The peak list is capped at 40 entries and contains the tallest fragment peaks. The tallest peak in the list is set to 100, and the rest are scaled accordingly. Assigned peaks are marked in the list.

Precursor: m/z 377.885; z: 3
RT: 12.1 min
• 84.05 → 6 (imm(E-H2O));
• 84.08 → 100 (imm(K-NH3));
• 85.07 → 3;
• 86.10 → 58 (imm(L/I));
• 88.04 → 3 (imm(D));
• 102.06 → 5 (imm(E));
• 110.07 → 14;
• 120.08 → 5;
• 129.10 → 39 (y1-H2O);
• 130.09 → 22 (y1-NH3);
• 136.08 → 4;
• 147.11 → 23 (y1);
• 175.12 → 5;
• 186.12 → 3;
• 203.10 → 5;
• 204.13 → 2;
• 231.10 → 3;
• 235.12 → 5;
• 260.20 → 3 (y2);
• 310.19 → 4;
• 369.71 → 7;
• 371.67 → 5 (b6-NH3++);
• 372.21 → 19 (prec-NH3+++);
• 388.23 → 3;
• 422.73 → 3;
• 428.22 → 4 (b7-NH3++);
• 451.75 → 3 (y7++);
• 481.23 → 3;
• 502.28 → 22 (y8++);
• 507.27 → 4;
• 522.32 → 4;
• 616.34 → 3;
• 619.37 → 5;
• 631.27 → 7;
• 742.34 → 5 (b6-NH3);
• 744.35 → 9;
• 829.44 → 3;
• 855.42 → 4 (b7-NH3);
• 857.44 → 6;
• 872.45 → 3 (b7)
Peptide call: KTERDELLK
Conf.: firm, 99%
Close rivals: -
PTMs: none; Chemical formula: C48H86N14O17; Calculated mass: 1130.6295 Da; Taxon: Homo sapiens; Measured neutral mass: 1130.633 Da; Order not shown by the fragments: E3-L7

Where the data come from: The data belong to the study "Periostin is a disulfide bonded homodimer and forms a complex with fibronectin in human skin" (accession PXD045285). Source species: Homo sapiens. Sample details: material: pulmonary fibroblasts; fraction: gel band 7; extract: silver-stained gel band, in-gel tryptic digest. The proteins underwent trypsin digestion. Peptides were fragmented with HCD and the spectra were recorded on Orbitrap Eclipse.